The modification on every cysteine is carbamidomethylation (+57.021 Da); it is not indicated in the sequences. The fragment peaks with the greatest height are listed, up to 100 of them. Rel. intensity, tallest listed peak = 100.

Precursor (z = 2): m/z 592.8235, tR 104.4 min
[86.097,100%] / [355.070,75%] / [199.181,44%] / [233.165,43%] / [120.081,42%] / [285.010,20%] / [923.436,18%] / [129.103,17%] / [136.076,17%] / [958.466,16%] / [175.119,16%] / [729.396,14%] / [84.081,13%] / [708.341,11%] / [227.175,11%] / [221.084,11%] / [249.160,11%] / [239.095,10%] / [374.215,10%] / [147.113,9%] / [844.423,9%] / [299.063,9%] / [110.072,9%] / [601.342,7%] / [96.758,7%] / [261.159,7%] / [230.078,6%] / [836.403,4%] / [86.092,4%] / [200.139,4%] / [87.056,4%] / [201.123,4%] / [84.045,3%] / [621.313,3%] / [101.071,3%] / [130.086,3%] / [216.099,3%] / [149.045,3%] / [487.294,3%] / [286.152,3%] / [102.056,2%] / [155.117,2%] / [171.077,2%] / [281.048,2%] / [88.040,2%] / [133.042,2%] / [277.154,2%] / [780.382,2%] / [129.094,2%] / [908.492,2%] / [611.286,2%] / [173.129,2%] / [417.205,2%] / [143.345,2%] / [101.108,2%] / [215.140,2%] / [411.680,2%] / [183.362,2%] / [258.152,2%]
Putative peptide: LLNDGANLAQR
Conf.: 99%
Molecular formula: C49H85N17O17
Calculated monoisotopic mass: 1183.6309 Da
Precursor error: +1.3 ppm
Explained intensity: 38%
Bonds covered: 7 of 10
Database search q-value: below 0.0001
Protein match: SH2 domain-containing protein (TRIADDRAFT_59641, B3S5N2)
Observed mass: 1183.632 Da
Annotated peaks: 175.119 (y1) | 374.215 (y3) | 487.294 (y4) | 601.342 (y5) | 729.396 (y7) | 844.423 (y8) | 958.466 (y9) | 227.175 (b2) | 286.152 (y2-NH3) | 199.181 (a2) | 84.045 (immonium Q-NH3) | 86.097 (immonium L/I) | 87.056 (immonium N) | 88.040 (immonium D) | 101.071 (immonium Q)

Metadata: Organism: Trichoplax sp. H2. Sample conditions: material: whole animals. Peptides were produced with trypsin as the protease. Instrument and fragmentation method: Q Exactive, HCD.